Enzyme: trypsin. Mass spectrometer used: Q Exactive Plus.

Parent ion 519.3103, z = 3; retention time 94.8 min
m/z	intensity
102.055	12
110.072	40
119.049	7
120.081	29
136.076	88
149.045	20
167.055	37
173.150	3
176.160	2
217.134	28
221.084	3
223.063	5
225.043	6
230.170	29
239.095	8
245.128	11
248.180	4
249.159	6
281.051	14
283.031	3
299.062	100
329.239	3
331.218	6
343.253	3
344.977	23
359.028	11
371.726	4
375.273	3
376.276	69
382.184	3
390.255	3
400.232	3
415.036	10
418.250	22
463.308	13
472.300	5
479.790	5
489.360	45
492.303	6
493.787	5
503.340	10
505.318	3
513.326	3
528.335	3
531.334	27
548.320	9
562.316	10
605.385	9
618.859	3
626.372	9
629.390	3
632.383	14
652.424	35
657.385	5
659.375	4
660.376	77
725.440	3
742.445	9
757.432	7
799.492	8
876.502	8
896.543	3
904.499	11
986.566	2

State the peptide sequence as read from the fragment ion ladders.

At charge 3+, a precursor m/z of 519.3103 gives a neutral mass of 1554.909 Da.

The y ladder begins at 19.018 (water plus a proton) and is read from the C-terminus:
y1 376.276: +357.258 = K(+229.16)
y2 489.360: +113.084 = L/I
y3 652.424: +163.064 = Y
y4 799.492: +147.068 = F
y5 896.543: +97.051 = P
From the last y ion to the intact peptide (MH+): 659.37 = a gap (residues unknown)

From a start of one proton (1.007), the b ions read from the N-terminal end:
b1 331.218: +330.211 = T with the terminal +229.16
b2 418.250: +87.032 = S
b3 531.334: +113.084 = L/I
b4 660.376: +129.042 = E
b5 757.432: +97.056 = P
b6 904.499: +147.067 = F
Delta mass, final b ion to full peptide (MH+ minus water): 633.41 = a gap (residues unknown)

The peptide that matches is [+229.1629]-TSLEPFYLK[+229.1629], with a calculated mass of 1554.906 Da. The masses do not tell L from I, so that choice is not read from the ladders.

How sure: 0.99
Ion assignments: [(376.276, "y1+"), (489.360, "y2+"), (652.424, "y3+"), (799.492, "y4+"), (896.543, "y5+"), (331.218, "b1+"), (418.250, "b2+"), (531.334, "b3+"), (660.376, "b4+"), (757.432, "b5+"), (904.499, "b6+"), (513.326, "b3-H2O+"), (390.255, "a2+"), (503.340, "a3+"), (632.383, "a4+"), (876.502, "a6+"), (217.134, "internal-PF-CO"), (245.128, "internal-PF"), (102.055, "imm(E)"), (120.081, "imm(F)"), (136.076, "imm(Y)"), (230.170, "cleaved tag")]
Likely interfering peptide: [+229.1629]-VYIHPFHLLVYSK[+229.1629], 4+, precursor 519.31. Ions: y2+ 463.308, b2+ 492.303, b3+ 605.385, y3+ 626.372, y4+ 725.440, b4+ 742.445, b6+ 986.566